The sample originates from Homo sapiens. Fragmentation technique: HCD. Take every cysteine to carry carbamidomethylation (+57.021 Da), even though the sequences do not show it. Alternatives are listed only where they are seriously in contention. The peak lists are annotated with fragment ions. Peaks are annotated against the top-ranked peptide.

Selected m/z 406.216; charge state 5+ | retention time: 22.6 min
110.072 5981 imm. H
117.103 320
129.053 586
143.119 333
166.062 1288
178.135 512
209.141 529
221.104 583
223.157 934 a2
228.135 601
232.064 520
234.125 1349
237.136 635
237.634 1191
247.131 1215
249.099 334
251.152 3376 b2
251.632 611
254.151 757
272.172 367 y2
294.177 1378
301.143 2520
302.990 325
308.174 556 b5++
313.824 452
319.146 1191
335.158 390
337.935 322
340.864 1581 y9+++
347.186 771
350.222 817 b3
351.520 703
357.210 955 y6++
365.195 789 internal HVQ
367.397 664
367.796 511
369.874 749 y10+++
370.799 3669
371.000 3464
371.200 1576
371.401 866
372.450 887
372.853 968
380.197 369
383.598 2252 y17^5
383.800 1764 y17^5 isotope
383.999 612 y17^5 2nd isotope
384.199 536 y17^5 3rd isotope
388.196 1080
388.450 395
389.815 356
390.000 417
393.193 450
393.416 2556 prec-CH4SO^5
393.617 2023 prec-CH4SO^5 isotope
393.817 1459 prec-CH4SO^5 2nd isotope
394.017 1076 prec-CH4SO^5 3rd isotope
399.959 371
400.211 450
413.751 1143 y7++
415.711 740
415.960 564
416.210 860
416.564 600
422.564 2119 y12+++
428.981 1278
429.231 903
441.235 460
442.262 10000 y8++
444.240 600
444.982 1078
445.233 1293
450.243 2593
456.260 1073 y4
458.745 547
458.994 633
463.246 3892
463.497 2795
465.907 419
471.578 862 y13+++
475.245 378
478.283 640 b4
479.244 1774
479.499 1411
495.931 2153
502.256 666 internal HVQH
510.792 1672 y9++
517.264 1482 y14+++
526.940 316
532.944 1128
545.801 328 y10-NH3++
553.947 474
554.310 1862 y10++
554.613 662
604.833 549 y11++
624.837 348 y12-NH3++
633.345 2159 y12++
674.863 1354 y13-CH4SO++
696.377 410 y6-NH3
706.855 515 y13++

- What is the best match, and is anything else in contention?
    LHVQHM[+15.9949]GTSHGITRPSPR [0.99]